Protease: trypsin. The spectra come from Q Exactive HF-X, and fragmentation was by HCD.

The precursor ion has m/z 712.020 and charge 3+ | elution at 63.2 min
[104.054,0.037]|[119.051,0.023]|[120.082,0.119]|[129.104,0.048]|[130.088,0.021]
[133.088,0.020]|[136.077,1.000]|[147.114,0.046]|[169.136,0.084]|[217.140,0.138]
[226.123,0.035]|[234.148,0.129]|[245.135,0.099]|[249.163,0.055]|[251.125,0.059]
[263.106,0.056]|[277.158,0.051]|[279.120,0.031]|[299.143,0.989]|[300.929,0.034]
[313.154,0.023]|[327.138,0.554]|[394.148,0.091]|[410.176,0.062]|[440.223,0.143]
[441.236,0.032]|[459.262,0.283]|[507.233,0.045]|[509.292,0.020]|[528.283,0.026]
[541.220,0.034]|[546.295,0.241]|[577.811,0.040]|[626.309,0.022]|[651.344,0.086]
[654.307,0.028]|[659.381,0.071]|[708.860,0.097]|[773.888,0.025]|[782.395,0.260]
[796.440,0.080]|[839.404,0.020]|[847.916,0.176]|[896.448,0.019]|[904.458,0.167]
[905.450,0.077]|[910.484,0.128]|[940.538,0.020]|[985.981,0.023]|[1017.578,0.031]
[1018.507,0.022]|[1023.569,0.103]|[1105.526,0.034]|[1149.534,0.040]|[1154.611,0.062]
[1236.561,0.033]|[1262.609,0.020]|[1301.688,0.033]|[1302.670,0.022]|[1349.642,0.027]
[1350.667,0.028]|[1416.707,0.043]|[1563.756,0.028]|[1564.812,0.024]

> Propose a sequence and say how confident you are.
YYLMFDFMLNHISPQSK (99%)

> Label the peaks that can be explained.
147.114 → y1
234.148 → y2
459.262 → y4
546.295 → y5
659.381 → y6
796.440 → y7
910.484 → y8
1023.569 → y9
1154.611 → y10
577.811 → y10++
1301.688 → y11
651.344 → y11++
1416.707 → y12
708.860 → y12++
782.395 → y13++
847.916 → y14++
904.458 → y15++
327.138 → b2
440.223 → b3
129.104 → y1-H2O
130.088 → y1-NH3
528.283 → y5-H2O
773.888 → y13-NH3++
839.404 → y14-NH3++
299.143 → a2
217.140 → int LM-CO
226.123 → int PQ
245.135 → int LM
249.163 → int YL-CO
251.125 → int MF-CO
263.106 → int FD
277.158 → int YL
279.120 → int MF
313.154 → int SPQ
394.148 → int MFD
410.176 → int FDF
507.233 → int LMFD
541.220 → int MFDF
104.054 → immonium M
120.082 → immonium F
136.077 → immonium Y